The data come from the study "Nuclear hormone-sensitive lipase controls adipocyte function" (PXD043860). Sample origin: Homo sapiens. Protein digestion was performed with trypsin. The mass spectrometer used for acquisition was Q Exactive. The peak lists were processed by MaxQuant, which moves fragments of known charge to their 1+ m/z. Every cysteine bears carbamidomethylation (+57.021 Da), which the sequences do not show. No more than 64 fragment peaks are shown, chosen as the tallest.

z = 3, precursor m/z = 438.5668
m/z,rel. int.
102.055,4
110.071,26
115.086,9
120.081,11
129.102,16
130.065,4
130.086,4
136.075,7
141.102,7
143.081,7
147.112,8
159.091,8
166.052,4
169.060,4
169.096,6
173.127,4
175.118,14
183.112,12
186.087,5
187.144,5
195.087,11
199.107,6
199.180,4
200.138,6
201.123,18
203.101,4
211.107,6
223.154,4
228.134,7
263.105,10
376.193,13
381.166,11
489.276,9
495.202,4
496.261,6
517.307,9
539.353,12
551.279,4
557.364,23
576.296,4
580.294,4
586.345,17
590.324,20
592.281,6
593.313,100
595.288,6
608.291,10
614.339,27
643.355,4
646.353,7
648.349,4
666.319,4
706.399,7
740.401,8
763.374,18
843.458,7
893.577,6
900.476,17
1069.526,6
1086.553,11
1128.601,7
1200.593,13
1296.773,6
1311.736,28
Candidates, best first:
1. LNWGHIPSHPR (confidence 99%)
Chemical formula: C60H88N20O14
Error: -0.2 ppm
Explained intensity: 38%
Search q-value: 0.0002
Protein match: Basement membrane-specific heparan sulfate proteoglycan core protein (HSPG2, P98160)
Species: Homo sapiens
Observed mass: 1312.679 Da
Stretches of unproven order: S8-P10
Peak labels:
175.118,y1
496.261,y4
593.313,y5
706.399,y6
843.458,y7
900.476,y8
1086.553,y9
1200.593,y10
228.134,b2
608.291,b5
1069.526,y9-NH3
211.107,b2-NH3
200.138,a2
580.294,a5
381.166,WGH internal
110.071,H immonium
159.091,W immonium